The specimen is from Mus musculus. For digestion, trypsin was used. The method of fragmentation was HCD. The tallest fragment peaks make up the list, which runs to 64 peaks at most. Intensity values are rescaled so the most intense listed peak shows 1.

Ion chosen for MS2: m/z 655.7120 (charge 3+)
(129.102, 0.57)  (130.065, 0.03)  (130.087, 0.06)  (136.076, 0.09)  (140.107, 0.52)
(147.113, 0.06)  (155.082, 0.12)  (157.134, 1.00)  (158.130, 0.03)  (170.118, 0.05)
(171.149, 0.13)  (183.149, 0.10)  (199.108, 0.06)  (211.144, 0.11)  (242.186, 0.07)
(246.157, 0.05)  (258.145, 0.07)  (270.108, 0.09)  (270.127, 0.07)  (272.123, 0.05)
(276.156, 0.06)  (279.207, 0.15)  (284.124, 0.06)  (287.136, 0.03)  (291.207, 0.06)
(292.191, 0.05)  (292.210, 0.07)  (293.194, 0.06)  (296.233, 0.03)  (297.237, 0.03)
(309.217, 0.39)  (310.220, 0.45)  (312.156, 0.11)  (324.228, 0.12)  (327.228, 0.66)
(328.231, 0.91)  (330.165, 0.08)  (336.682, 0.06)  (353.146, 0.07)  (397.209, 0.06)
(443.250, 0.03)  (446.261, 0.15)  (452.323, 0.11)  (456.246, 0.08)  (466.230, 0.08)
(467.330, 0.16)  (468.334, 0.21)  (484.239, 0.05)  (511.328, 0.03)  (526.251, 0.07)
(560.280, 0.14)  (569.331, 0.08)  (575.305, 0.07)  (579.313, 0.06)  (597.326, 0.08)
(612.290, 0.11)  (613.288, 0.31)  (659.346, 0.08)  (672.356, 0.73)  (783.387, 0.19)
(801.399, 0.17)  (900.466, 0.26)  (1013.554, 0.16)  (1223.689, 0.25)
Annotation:
y1 147.113
y2 276.156
y4 446.261
y5 575.305
y6 672.356
y6++ 336.682
y7 801.399
y8 900.466
y9 1013.554
y11 1223.689
b2 287.136
y1-H2O 129.102
y1-NH3 130.087
y2-H2O 258.145
y7-H2O 783.387
b2-NH3 270.108
b4-NH3 484.239
b5-NH3 597.326
internal PEG 284.124
internal DTI-H2O 312.156
internal PLL 324.228
internal DTI 330.165
internal PEGL 397.209
internal DTII 443.250
internal IIKP 452.323
internal PEGLE 526.251
Putative peptide: [+43.0058]-KDTIIKPLLVEPEGLEK (80%)